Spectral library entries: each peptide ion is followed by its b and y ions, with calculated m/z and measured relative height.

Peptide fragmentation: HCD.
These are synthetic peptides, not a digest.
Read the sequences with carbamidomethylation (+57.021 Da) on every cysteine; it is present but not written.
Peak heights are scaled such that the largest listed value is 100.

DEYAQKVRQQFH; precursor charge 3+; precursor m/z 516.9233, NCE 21
- 156.077:17 = y1
- 245.077:33 = b2
- 571.315:33 = y9²⁺
- 652.847:100 = y10²⁺
- 697.347:17 = b11²⁺

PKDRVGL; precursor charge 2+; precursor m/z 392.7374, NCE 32
- 132.102:3 = y1
- 189.123:3 = y2
- 226.155:4 = b2
- 249.145:2 = b4²⁺
- 327.190:1 = b6²⁺
- 341.182:1 = b3
- 344.211:5 = y6²⁺
- 444.293:17 = y4
- 497.283:2 = b4
- 559.320:64 = y5
- 653.373:2 = b6
- 687.415:100 = y6

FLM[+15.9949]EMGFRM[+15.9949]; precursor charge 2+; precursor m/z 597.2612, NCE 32
- 166.053:87 = y1
- 261.160:49 = b2
- 322.154:17 = y2
- 408.195:28 = b3
- 467.185:23 = y7²⁺
- 469.223:17 = y3
- 523.727:10 = y8²⁺
- 526.244:100 = y4
- 537.238:8 = b4
- 657.285:75 = y5
- 786.327:100 = y6
- 933.363:75 = y7
- 1046.447:6 = y8

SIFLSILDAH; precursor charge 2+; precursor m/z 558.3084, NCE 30
- 156.077:29 = y1
- 201.123:77 = b2
- 227.114:24 = y2
- 342.141:25 = y3
- 348.192:53 = b3
- 455.225:31 = y4
- 458.250:4 = y8²⁺
- 461.276:6 = b4
- 568.309:24 = y5
- 655.341:100 = y6
- 768.425:45 = y7
- 915.493:65 = y8

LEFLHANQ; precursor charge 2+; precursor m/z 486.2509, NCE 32
- 147.076:38 = y1
- 243.134:99 = b2
- 261.119:13 = y2
- 332.156:6 = y3
- 390.202:12 = b3
- 469.215:59 = y4
- 582.299:22 = y5
- 640.345:12 = b5
- 711.382:19 = b6
- 729.368:100 = y6
- 825.425:10 = b7
- 858.410:44 = y7

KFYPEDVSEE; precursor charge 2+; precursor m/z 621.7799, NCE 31
- 148.060:100 = y1
- 276.171:11 = b2
- 277.103:21 = y2
- 333.168:2 = b5²⁺
- 364.135:23 = y3
- 390.682:4 = b6²⁺
- 439.234:73 = b3
- 463.203:3 = y4
- 483.732:4 = b8²⁺
- 536.287:3 = b4
- 665.329:15 = b5
- 780.356:54 = b6
- 804.326:31 = y7
- 879.425:58 = b7
- 966.457:32 = b8
- 1095.499:25 = b9